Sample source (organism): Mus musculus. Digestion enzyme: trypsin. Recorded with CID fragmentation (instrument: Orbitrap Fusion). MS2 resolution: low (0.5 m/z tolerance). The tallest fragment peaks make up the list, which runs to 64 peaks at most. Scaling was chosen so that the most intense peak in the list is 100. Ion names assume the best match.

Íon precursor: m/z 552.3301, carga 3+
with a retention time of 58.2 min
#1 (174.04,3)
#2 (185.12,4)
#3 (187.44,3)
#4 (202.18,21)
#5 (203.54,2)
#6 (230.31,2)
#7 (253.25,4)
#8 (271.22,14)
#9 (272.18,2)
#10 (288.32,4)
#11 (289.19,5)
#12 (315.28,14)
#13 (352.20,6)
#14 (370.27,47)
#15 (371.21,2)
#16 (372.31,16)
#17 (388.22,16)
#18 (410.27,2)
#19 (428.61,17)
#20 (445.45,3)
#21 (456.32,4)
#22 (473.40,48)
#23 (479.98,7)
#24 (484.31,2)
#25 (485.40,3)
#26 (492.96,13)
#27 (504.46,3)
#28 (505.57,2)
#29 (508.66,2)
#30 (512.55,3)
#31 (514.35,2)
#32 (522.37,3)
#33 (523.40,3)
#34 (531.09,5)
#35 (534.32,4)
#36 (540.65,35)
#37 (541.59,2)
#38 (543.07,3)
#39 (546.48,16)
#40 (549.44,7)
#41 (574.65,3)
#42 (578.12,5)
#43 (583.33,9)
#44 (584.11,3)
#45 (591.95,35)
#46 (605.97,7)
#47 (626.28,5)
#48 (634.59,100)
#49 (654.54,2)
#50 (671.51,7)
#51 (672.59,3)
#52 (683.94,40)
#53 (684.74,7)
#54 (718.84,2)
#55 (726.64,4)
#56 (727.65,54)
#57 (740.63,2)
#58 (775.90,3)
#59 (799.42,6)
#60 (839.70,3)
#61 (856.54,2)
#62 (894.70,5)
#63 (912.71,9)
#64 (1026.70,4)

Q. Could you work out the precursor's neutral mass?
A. By the relation M = (m/z − 1.00728) × 3, M is 1653.968 Da.

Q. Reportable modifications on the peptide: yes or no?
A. Yes, namely a TMT 6/10/11-plex tag on K13.

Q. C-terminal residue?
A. Lysine (K)

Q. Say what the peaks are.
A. 473.40 [y2 +PK[+229.1629]] | 315.28 [y3 2+ +R] | 372.31 [y4 2+ +N] | 856.54 [y5 +L] | 492.96 [y6 2+ +Q] | 549.44 [y7 2+ +I] | 605.97 [y8 2+ +L] | 634.59 [y9 2+ +G] | 683.94 [y10 2+ +V] | 727.65 [y11 2+ +S] | 202.18 [b2 +NS] | 289.19 [b3 +S] | 388.22 [b4 +V] | 445.45 [b5 +G] | 671.51 [b7 +LI] | 799.42 [b8 +Q] | 912.71 [b9 +L] | 1026.70 [b10 +N] | 591.95 [b11 2+ +R] | 185.12 [b2-NH3] | 370.27 [b4-H2O] | 546.48 [p-H2O 3+] | 672.59 [b7 isotope]

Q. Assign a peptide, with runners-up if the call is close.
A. NSSVGLIQLNRPK[+229.1629] (99%)

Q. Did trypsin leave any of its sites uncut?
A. The peptide contains none.